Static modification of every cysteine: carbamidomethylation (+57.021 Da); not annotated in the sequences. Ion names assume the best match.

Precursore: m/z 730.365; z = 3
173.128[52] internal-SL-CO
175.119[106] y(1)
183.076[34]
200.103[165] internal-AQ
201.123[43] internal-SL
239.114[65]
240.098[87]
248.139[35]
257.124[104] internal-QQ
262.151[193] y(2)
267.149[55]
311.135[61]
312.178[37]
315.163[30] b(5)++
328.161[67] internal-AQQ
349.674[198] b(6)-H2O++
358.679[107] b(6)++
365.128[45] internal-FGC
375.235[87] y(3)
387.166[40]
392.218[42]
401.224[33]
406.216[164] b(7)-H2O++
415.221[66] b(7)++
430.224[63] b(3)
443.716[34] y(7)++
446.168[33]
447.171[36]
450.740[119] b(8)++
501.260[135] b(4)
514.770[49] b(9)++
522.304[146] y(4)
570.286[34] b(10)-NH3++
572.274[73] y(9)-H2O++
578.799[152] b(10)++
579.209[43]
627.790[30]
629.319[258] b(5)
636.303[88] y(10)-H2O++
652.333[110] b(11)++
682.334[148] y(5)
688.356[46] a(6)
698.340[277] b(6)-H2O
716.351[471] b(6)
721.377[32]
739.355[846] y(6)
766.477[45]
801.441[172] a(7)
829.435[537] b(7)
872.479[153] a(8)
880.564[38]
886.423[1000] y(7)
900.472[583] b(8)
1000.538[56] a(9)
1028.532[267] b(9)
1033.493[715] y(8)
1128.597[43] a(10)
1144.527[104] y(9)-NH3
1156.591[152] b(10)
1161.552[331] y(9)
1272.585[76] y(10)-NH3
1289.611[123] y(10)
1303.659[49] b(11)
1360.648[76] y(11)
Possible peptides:
1. RCLAQSLAQQFFGCFISR, 0.99
Molecular formula: C96H149N29O26S2
Theoretical neutral mass: 2188.0670 Da
Intensity explained: 92%
Bond coverage: 15 of 17
Measured neutral mass: 2188.073 Da
Stretches of unproven order: R1-L3

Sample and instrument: The sample was sourced from Homo sapiens. Protein interactome samples (immunoprecipitation and other strategies) from HEK293T cells, digested and analysed by LC-MS/MS on a Q Exactive. Experimental condition: strain: HEK293T; material: cells; treatment: control immunoprecipitation. Peptides were generated by digestion with trypsin. The data were collected using HCD fragmentation.